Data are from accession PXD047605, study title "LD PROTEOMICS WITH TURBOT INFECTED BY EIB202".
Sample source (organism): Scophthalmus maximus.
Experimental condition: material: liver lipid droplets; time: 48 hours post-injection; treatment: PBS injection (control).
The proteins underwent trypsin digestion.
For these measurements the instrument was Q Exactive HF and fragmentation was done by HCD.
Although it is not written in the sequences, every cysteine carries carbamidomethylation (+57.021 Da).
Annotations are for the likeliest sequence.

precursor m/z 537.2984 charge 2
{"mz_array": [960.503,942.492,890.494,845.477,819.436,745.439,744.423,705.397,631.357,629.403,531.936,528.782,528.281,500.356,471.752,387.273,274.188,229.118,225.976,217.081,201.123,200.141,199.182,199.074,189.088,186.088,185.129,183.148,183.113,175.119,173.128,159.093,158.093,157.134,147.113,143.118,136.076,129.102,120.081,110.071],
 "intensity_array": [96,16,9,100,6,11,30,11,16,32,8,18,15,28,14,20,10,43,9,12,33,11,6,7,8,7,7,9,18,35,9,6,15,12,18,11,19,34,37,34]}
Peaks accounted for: 175.12 -> y1; 274.19 -> y2; 387.27 -> y3; 500.36 -> y4; 629.40 -> y5; 744.42 -> y6; 845.48 -> y7; 960.50 -> y8; 229.12 -> b2; 158.09 -> y1-NH3; 942.49 -> y8-H2O; 471.75 -> y8-H2O++; 201.12 -> a2; 528.78 -> prec-NH3++; 189.09 -> internal-DT-CO; 199.07 -> internal-DT-H2O; 217.08 -> internal-DT
ID: IDTDEIIVR - confident
Modifications: none | Molecular formula: C46H80N12O17 | Theoretical neutral mass: 1072.5764 Da | Mass error: +5.4 ppm | Share of listed intensity explained: 62% | Backbone bonds with an ion: 8 of 8 | Observed mass: 1072.582 Da | Order not shown by the fragments: none